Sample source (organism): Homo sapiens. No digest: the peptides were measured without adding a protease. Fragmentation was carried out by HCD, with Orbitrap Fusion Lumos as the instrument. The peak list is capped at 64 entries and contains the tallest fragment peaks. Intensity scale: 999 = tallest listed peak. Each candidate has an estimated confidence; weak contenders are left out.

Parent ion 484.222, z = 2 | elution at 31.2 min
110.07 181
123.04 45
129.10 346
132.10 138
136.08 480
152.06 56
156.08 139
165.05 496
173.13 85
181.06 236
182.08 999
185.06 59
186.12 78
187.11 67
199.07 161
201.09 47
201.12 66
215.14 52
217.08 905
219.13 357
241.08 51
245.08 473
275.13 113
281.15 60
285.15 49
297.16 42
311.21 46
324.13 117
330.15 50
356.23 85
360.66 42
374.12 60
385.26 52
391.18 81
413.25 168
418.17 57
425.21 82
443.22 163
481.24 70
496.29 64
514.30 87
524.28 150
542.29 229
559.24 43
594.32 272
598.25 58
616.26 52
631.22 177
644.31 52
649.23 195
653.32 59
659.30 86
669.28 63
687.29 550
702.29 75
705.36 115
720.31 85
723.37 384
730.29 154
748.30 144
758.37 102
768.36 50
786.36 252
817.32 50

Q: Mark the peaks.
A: 182.08 -> y1 +Y, 281.15 -> y2 +V, 594.32 -> y6, 723.37 -> y7 +E, 245.08 -> b2 +DE, 374.12 -> b3 +E, 559.24 -> b5 +GK, 616.26 -> b6 +G, 687.29 -> b7 +A, 786.36 -> b8 +V, 705.36 -> y7-H2O, 598.25 -> b6-H2O, 669.28 -> b7-H2O, 768.36 -> b8-H2O, 217.08 -> a2, 659.30 -> a7, 758.37 -> a8, 186.12 -> int. GK, 356.23 -> int. KGAV, 136.08 -> imm Y

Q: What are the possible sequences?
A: DEEGKGAVY, very high, 99%

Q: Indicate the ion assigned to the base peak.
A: m/z 182.08 corresponds to y1, i.e. the last residue (Y), charge 1+.

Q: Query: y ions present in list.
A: y1, y2, y6 and y7.